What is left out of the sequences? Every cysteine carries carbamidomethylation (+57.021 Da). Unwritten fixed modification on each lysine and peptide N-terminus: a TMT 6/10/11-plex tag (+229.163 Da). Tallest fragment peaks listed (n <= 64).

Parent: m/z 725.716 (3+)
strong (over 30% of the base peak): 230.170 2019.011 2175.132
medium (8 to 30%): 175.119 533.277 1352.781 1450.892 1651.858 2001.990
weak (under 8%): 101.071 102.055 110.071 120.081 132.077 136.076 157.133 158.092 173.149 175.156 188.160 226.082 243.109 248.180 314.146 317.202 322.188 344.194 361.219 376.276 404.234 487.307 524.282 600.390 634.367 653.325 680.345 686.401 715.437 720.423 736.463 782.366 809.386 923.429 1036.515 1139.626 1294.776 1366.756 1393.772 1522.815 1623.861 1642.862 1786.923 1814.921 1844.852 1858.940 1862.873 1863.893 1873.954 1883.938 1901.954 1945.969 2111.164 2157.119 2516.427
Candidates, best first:
* SSEFENIKEEYSVR - 0.99
Elemental formula: C90[13C]8H153N21[15N]2O32; Intensity explained: 58%; Cleavages seen: 13 of 13; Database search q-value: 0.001; Protein match: Protein disulfide-isomerase A5 (PDIA5, Q14554); Organism: Homo sapiens; Neutral mass: 2174.126 Da
Assignments: {"2175.132": "precursor+", "230.170": "intact tag", "175.119": "y1+", "1651.858": "b10+", "533.277": "b3+", "524.282": "y4+", "923.429": "b6+", "120.081": "F immonium", "809.386": "b5+", "136.076": "Y immonium", "653.325": "y5+", "1522.815": "b9+", "1642.862": "y11+", "1858.940": "y13+", "1366.756": "y9+", "1901.954": "b12+", "680.345": "b4+", "1139.626": "y7+", "317.202": "b1+", "1883.938": "b12-H2O+", "158.092": "y1-NH3+", "1623.861": "a10+", "1393.772": "b8+", "102.055": "E immonium", "1814.921": "b11+", "1036.515": "b7+", "782.366": "y6+", "404.234": "b2+", "600.390": "internal IKE", "1873.954": "a12+", "361.219": "y3+", "1786.923": "a11+", "344.194": "y3-NH3+"}

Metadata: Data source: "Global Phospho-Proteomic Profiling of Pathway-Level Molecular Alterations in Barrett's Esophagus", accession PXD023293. Sample: Homo sapiens. Recorded for this sample: material: esophageal biopsy; multiplexed: Barrett's esophagus, paired adjacent normal and non-Barrett's control biopsies. Proteins were digested with trypsin. For these measurements the instrument was Q Exactive HF-X. The software merged each recognised isotope cluster into one peak at charge 1.